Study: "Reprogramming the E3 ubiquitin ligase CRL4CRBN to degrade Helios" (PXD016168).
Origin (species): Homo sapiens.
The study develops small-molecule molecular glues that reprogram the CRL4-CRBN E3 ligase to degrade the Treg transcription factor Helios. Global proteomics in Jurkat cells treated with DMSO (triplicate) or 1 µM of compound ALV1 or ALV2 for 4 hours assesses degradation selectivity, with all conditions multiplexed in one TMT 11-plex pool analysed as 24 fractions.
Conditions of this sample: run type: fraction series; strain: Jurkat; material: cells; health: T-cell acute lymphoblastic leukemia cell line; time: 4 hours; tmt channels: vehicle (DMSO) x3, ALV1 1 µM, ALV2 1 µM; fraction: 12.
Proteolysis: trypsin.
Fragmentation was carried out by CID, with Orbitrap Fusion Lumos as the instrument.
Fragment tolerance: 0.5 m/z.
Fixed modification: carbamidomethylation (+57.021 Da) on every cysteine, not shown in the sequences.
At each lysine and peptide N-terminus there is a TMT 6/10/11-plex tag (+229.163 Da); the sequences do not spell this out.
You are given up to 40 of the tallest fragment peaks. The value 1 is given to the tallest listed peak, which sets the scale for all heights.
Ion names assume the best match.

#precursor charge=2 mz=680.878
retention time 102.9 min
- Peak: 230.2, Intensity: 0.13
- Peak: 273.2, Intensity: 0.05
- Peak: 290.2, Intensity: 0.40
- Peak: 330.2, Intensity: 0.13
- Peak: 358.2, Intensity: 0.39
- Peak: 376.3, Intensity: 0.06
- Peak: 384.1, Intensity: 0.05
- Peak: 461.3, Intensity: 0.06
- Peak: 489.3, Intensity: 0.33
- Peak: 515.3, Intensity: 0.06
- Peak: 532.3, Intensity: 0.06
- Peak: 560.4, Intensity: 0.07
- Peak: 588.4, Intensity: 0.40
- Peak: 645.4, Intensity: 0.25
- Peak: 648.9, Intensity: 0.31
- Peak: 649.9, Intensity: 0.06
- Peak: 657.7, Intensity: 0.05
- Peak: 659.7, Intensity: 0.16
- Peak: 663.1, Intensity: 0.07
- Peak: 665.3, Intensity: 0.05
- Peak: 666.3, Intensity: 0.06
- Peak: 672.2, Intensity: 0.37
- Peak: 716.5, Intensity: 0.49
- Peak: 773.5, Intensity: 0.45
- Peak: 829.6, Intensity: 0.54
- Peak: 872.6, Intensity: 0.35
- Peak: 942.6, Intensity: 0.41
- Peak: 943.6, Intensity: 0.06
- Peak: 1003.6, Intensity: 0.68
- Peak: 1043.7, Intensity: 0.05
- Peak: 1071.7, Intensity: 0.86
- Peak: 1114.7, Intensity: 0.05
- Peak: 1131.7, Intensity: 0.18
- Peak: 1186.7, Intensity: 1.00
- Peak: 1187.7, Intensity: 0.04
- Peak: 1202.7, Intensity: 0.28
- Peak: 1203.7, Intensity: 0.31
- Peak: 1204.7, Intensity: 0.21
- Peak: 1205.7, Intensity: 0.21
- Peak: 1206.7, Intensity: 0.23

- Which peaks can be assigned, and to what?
  290.2 = y2, 532.3 = y4, 716.5 = y6, 773.5 = y7, 872.6 = y8, 1003.6 = y9, 358.2 = b1, 489.3 = b2, 588.4 = b3, 829.6 = b6, 942.6 = b7, 1071.7 = b8, 1186.7 = b9, 273.2 = y2-NH3, 515.3 = y4-NH3, 330.2 = a1, 461.3 = a2, 560.4 = a3, 1043.7 = a8, 645.4 = b4 or y5, 672.2 = prec-H2O++, 943.6 = b7 isotope, 1187.7 = b9 isotope

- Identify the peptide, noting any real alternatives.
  {"QMVGALLEDR": "confident"}

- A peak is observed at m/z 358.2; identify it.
  The ion b1 gives the peak at m/z 358.2; it corresponds to the first residue (Q), charge 1+.

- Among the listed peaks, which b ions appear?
  b1, b2, b3, b6, b7, b8 and b9.